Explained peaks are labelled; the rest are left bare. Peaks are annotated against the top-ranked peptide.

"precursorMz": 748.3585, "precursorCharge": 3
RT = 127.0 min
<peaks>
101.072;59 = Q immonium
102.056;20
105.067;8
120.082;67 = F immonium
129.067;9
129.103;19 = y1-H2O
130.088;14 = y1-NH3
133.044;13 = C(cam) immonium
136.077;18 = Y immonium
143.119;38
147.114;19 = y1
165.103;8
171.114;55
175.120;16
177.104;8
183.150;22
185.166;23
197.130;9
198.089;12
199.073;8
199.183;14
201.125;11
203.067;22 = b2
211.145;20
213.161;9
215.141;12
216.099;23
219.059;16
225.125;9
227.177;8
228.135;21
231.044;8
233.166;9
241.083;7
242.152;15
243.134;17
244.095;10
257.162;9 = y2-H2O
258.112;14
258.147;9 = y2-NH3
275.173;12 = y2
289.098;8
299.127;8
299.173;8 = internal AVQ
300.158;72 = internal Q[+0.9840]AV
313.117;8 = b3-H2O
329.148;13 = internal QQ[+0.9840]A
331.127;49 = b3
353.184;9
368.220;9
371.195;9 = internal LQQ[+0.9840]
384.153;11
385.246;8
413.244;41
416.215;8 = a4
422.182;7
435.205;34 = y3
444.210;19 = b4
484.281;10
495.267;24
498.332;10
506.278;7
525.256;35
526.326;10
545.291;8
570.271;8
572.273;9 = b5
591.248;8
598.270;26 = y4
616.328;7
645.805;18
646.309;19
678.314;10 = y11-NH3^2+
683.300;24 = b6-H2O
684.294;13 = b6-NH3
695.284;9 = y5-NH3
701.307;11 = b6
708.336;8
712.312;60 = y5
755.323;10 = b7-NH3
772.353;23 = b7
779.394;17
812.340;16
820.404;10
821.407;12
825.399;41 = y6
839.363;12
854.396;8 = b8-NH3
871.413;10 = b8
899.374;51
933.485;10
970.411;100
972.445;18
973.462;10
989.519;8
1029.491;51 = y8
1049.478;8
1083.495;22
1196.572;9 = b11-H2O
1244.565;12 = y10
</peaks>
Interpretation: SDQLQQ[+0.9840]AVQSQGFINYC[+57.0215]QK
Confidence: 0.90
Alternatives: SDQLQ[+0.9840]QAVQSQGFINYC[+57.0215]QK, probability 0.10
Too few site-determining ions to place the modification firmly.
Molecular formula: C95H147N27O34S
Mass error: +9.5 ppm
Explained intensity: 44%
Bonds covered: 15 of 18
Residues whose order the peaks leave open: S1-D2, S10-Q11, G12-F13

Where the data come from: Species sampled: Homo sapiens. Sample details: method: Q Exactive, LC-MS/MS. Proteins were digested with trypsin. MS2 fragmentation method: HCD.